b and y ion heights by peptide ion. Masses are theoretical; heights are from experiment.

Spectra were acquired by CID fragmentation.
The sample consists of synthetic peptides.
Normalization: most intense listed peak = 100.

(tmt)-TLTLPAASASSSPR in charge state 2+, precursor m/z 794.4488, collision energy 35
m=272.172;h=1 y2
m=331.218;h=9 b1
m=444.302;h=12 b2
m=545.350;h=36 b3
m=604.305;h=3 y6
m=658.434;h=41 b4
m=691.337;h=5 y7
m=755.486;h=2 b5
m=762.374;h=32 y8
m=826.524;h=5 b6
m=833.411;h=3 y9
m=897.561;h=5 b7
m=930.464;h=100 y10
m=984.593;h=3 b8
m=1043.548;h=20 y11
m=1055.630;h=2 b9
m=1142.662;h=3 b10
m=1144.596;h=23 y12
m=1229.694;h=3 b11
m=1257.680;h=15 y13
m=1316.726;h=3 b12
m=1413.779;h=1 b13

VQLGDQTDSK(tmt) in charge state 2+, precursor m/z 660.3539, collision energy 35
m=228.134;h=14 b2
m=341.218;h=9 b3
m=376.276;h=17 y1
m=398.240;h=3 b4
m=404.224;h=2 y5²⁺
m=461.738;h=2 y6²⁺
m=463.308;h=21 y2
m=490.248;h=1 y7²⁺
m=513.267;h=9 b5
m=546.790;h=100 y8²⁺
m=578.335;h=26 y3
m=610.820;h=8 y9²⁺
m=641.325;h=13 b6
m=679.382;h=27 y4
m=742.373;h=7 b7
m=807.441;h=16 y5
m=857.400;h=11 b8
m=922.468;h=10 y6
m=944.432;h=5 b9
m=979.489;h=41 y7
m=1092.573;h=43 y8

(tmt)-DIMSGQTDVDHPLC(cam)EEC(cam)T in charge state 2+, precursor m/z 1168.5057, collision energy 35
m=345.197;h=5 b1
m=409.139;h=2 y3
m=458.281;h=8 b2
m=589.322;h=13 b3
m=630.255;h=2 y10²⁺
m=676.354;h=8 b4
m=698.212;h=6 y5
m=714.835;h=10 b11²⁺
m=733.375;h=3 b5
m=763.361;h=6 b12²⁺
m=811.296;h=8 y6
m=819.903;h=18 b13²⁺
m=861.434;h=14 b6
m=899.919;h=8 b14²⁺
m=908.349;h=80 y7
m=962.481;h=9 b7
m=964.440;h=30 b15²⁺
m=1028.961;h=41 b16²⁺
m=1045.408;h=26 y8
m=1077.508;h=71 b8
m=1108.977;h=24 b17²⁺
m=1176.577;h=12 b9
m=1259.503;h=23 y10
m=1291.604;h=91 b10
m=1374.530;h=7 y11
m=1428.663;h=100 b11
m=1475.578;h=8 y12
m=1525.715;h=3 b12
m=1638.799;h=8 b13
m=1660.658;h=5 y14
m=1747.690;h=6 y15
m=1878.730;h=4 y16
m=1991.814;h=5 y17

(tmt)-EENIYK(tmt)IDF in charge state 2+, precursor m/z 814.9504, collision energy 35
m=359.213;h=3 b1
m=488.255;h=4 b2
m=602.298;h=5 b3
m=618.355;h=23 b6²⁺
m=674.897;h=14 b7²⁺
m=715.382;h=6 b4
m=732.411;h=100 b8²⁺
m=751.455;h=4 y4
m=878.446;h=4 b5
m=914.518;h=8 y5
m=1027.603;h=3 y6
m=1141.646;h=6 y7
m=1270.688;h=4 y8

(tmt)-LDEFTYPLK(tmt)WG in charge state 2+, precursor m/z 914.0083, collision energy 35
m=343.254;h=8 b1
m=458.281;h=38 b2
m=547.316;h=1 y7²⁺
m=587.324;h=21 b3
m=619.377;h=15 y3
m=620.850;h=2 y8²⁺
m=685.371;h=3 y9²⁺
m=732.461;h=7 y4
m=734.392;h=16 b4
m=742.885;h=3 y10²⁺
m=783.453;h=100 b9²⁺
m=829.513;h=65 y5
m=835.440;h=29 b5
m=876.492;h=60 b10²⁺
m=992.577;h=22 y6
m=998.503;h=29 b6
m=1093.624;h=20 y7
m=1095.556;h=3 b7
m=1208.640;h=8 b8
m=1240.693;h=17 y8
m=1369.735;h=23 y9
m=1484.762;h=10 y10

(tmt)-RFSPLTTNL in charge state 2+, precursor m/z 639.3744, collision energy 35
m=246.145;h=2 y2
m=347.193;h=1 y3
m=386.271;h=2 b1
m=415.758;h=2 b5²⁺
m=448.240;h=1 y4
m=466.282;h=4 b6²⁺
m=516.806;h=13 b7²⁺
m=533.340;h=2 b2
m=561.324;h=2 y5
m=573.827;h=100 b8²⁺
m=620.372;h=6 b3
m=658.377;h=3 y6
m=830.509;h=6 b5
m=931.556;h=6 b6
m=1032.604;h=4 b7
m=1146.647;h=1 b8

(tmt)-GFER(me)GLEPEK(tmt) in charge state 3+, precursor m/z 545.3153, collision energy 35
m=287.192;h=2 b1
m=301.689;h=12 y3²⁺
m=367.213;h=11 b4²⁺
m=376.276;h=16 y1
m=395.724;h=4 b5²⁺
m=434.260;h=3 b2
m=451.263;h=2 y6²⁺
m=452.266;h=11 b6²⁺
m=505.318;h=6 y2
m=516.787;h=100 b7²⁺
m=536.322;h=6 y7²⁺
m=563.303;h=10 b3
m=565.314;h=1 b8²⁺
m=600.843;h=1 y8²⁺
m=602.371;h=67 y3
m=629.835;h=10 b9²⁺
m=674.377;h=2 y9²⁺
m=731.414;h=14 y4
m=733.419;h=2 b4
m=844.498;h=3 y5
m=901.519;h=4 y6
m=903.525;h=2 b6
m=1032.568;h=2 b7

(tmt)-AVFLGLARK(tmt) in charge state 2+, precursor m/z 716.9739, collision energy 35
m=301.207;h=72 b1
m=376.276;h=86 y1
m=387.263;h=1 y5²⁺
m=400.276;h=82 b2
m=443.805;h=5 y6²⁺
m=517.340;h=7 y7²⁺
m=529.340;h=28 b8²⁺
m=532.377;h=9 y2
m=547.344;h=91 b3
m=566.874;h=11 y8²⁺
m=603.414;h=19 y3
m=660.428;h=78 b4
m=773.519;h=93 y5
m=830.534;h=32 b6
m=886.604;h=55 y6
m=901.571;h=24 b7
m=1033.672;h=100 y7
m=1057.672;h=57 b8
m=1132.740;h=62 y8

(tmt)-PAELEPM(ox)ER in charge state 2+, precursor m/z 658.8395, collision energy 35
m=304.162;h=1 y2
m=398.260;h=6 b2
m=527.303;h=22 b3
m=548.250;h=43 y4
m=640.387;h=11 b4
m=677.292;h=3 y5
m=769.429;h=100 b5
m=790.376;h=14 y6
m=866.482;h=1 b6
m=919.419;h=4 y7
m=990.456;h=3 y8
m=1013.518;h=2 b7
m=1142.560;h=8 b8

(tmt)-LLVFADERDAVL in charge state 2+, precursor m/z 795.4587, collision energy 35
m=343.254;h=14 b1
m=456.338;h=17 b2
m=555.407;h=24 b3
m=573.336;h=22 y5
m=587.345;h=4 b8²⁺
m=644.859;h=23 b9²⁺
m=680.377;h=15 b10²⁺
m=702.378;h=100 y6
m=729.911;h=30 b11²⁺
m=773.512;h=10 b5
m=817.405;h=3 y7
m=888.442;h=95 y8
m=1017.582;h=8 b7
m=1035.510;h=20 y9
m=1134.579;h=15 y10
m=1247.663;h=16 y11
m=1288.710;h=3 b9
m=1359.747;h=1 b10

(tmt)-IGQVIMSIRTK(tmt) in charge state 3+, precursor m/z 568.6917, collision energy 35
m=188.642;h=2 y1²⁺
m=343.254;h=12 b1
m=373.758;h=5 y4²⁺
m=376.276;h=25 y1
m=400.276;h=7 b2
m=417.274;h=5 y5²⁺
m=477.323;h=38 y2
m=482.794;h=7 y6²⁺
m=528.334;h=18 b3
m=539.336;h=10 y7²⁺
m=588.870;h=7 y8²⁺
m=614.376;h=18 b9²⁺
m=627.403;h=38 b4
m=633.424;h=3 y3
m=652.900;h=5 y9²⁺
m=664.900;h=7 b10²⁺
m=681.410;h=100 y10²⁺
m=740.487;h=27 b5
m=746.509;h=7 y4
m=833.541;h=3 y5
m=871.527;h=10 b6
m=958.559;h=7 b7
m=964.581;h=5 y6
m=1077.665;h=3 y7
m=1176.734;h=2 y8

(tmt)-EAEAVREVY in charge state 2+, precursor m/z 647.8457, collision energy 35
m=281.150;h=1 y2
m=359.213;h=12 b1
m=430.250;h=7 b2
m=443.253;h=26 b6²⁺
m=468.743;h=2 y8²⁺
m=507.775;h=34 b7²⁺
m=557.309;h=100 b8²⁺
m=559.292;h=25 b3
m=566.293;h=48 y4
m=630.330;h=26 b4
m=665.362;h=3 y5
m=729.398;h=16 b5
m=736.399;h=20 y6
m=865.441;h=5 y7
m=885.499;h=2 b6
m=936.479;h=17 y8
m=1014.542;h=1 b7

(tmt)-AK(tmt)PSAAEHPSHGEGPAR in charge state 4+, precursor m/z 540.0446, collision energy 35
m=175.119;h=2 y1
m=301.207;h=2 b1
m=329.736;h=7 b2²⁺
m=343.209;h=2 y3
m=362.180;h=28 y7²⁺
m=400.230;h=13 y4
m=405.696;h=6 y8²⁺
m=415.530;h=1 y12³⁺
m=417.580;h=20 b8³⁺
m=421.779;h=2 b4²⁺
m=439.209;h=2 y13³⁺
m=449.931;h=3 b9³⁺
m=454.223;h=58 y9²⁺
m=457.297;h=7 b5²⁺
m=468.220;h=4 y14³⁺
m=478.942;h=12 b10³⁺
m=492.816;h=15 b6²⁺
m=500.571;h=7 y15³⁺
m=522.752;h=22 y10²⁺
m=524.628;h=19 b11³⁺
m=529.273;h=9 y5
m=543.635;h=3 b12³⁺
m=557.337;h=95 b7²⁺
m=586.294;h=33 y6
m=587.273;h=26 y11²⁺
m=605.656;h=6 b14³⁺
m=619.657;h=4 y16³⁺
m=622.792;h=2 y12²⁺
m=625.867;h=100 b8²⁺
m=638.007;h=8 b15³⁺
m=658.465;h=4 b2
m=661.686;h=12 b16³⁺
m=674.393;h=2 b9²⁺
m=701.827;h=1 y14²⁺
m=717.909;h=4 b10²⁺
m=723.353;h=16 y7
m=750.353;h=5 y15²⁺
m=810.385;h=7 y8
m=907.438;h=7 y9
m=907.981;h=4 b14²⁺
m=913.587;h=1 b5
m=956.508;h=1 b15²⁺
m=1113.667;h=6 b7

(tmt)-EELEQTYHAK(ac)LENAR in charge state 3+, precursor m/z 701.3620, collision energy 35
m=246.156;h=1 y2
m=301.666;h=4 y5²⁺
m=359.213;h=4 b1
m=360.199;h=10 y3
m=488.255;h=10 b2
m=489.242;h=14 y4
m=490.767;h=36 y8²⁺
m=572.299;h=7 y9²⁺
m=601.339;h=19 b3
m=602.326;h=30 y5
m=622.823;h=7 y10²⁺
m=630.309;h=32 b8²⁺
m=665.827;h=18 b9²⁺
m=686.852;h=9 y11²⁺
m=730.382;h=29 b4
m=751.373;h=32 y12²⁺
m=772.431;h=55 y6
m=807.422;h=15 b11²⁺
m=807.915;h=8 y13²⁺
m=843.468;h=100 y7
m=858.441;h=16 b5
m=872.437;h=26 y14²⁺
m=928.965;h=9 b13²⁺
m=959.488;h=29 b6
m=964.484;h=12 b14²⁺
m=980.527;h=51 y8
m=1122.552;h=32 b7
m=1143.591;h=9 y9
m=1244.638;h=5 y10
m=1259.611;h=2 b8
m=1330.648;h=1 b9
m=1372.697;h=1 y11